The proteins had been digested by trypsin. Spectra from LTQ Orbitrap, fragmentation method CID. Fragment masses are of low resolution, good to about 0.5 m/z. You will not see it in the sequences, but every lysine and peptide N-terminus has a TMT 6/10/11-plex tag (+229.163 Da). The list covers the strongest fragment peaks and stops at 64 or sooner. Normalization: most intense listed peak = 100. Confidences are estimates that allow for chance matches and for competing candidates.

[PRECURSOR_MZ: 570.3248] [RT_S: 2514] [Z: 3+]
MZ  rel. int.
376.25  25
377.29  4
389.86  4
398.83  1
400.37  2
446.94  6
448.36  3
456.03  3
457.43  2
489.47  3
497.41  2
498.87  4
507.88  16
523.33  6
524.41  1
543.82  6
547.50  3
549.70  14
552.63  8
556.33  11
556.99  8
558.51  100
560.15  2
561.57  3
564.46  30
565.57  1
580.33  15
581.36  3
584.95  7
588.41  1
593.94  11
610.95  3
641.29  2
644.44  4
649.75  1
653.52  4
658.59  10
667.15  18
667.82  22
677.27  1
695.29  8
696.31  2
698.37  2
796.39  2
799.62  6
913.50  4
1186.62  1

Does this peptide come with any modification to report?
Nope.

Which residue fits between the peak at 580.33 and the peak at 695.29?
Delta = 114.96; match: aspartate (D) (residue mass 115.03).

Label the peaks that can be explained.
y1 (376.25), y2 (523.33), y3 (580.33), y4 (695.29), y5 (796.39), b5 (698.37), b7 (913.50), b7^2 (457.43), b8^2 (507.88), b10 (1186.62), b10^2 (593.94), b11^2 (667.82), b7-H2O^2 (448.36), b8-H2O^2 (498.87), b9-H2O^2 (556.33), b10-H2O^2 (584.95), b11-H2O^2 (658.59), prec-H2O^3 (564.46), y1 isotope (377.29), y2 isotope (524.41), y3 isotope (581.36), y4 isotope (696.31)

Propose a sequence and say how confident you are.
ILNAGTNTDGFK
Estimated confidence: very high

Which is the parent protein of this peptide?
Fatty acid synthase (FASN, P49327), residues 246 to 257.

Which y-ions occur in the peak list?
y1, y2, y3, y4 and y5.